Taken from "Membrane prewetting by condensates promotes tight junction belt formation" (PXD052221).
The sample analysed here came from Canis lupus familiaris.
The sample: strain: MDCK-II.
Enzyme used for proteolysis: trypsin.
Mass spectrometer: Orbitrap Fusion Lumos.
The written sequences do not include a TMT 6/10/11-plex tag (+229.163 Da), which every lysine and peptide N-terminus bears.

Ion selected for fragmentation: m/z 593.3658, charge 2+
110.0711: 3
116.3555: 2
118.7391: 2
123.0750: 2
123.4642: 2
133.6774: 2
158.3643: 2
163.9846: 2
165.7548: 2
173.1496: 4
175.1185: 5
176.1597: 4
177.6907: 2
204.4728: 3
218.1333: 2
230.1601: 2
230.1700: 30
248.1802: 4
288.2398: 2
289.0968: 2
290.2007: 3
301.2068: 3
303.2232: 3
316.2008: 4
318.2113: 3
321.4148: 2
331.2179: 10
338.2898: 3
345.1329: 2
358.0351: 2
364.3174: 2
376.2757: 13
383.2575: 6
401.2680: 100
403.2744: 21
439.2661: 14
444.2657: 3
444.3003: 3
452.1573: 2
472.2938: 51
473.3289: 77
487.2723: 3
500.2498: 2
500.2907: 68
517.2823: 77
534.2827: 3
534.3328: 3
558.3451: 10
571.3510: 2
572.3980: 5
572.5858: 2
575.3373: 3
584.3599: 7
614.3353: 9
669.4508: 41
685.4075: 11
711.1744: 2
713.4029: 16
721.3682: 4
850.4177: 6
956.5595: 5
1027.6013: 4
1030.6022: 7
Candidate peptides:
* TADPVPK [95%]
Formula: C48[13C]8H94N10[15N]2O15
Theoretical neutral mass: 1184.7171 Da
Matched intensity: 43%
Bonds covered: 5 of 6
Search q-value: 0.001
Protein match: SH3 and PX domain-containing protein 2B (SH3PXD2B, A0A8C0PQ93)
Protein positions: 756-762
Species: Canis lupus
Residues whose order the peaks leave open: A2-D3
Explained peaks: 230.17 -> cleaved tag; 303.22 -> a(1); 331.22 -> b(1); 376.28 -> y(1); 473.33 -> y(2); 517.28 -> b(3); 572.40 -> y(3); 584.36 -> prec-H2O²⁺; 614.34 -> b(4); 669.45 -> y(4); 685.41 -> a(5); 713.40 -> b(5)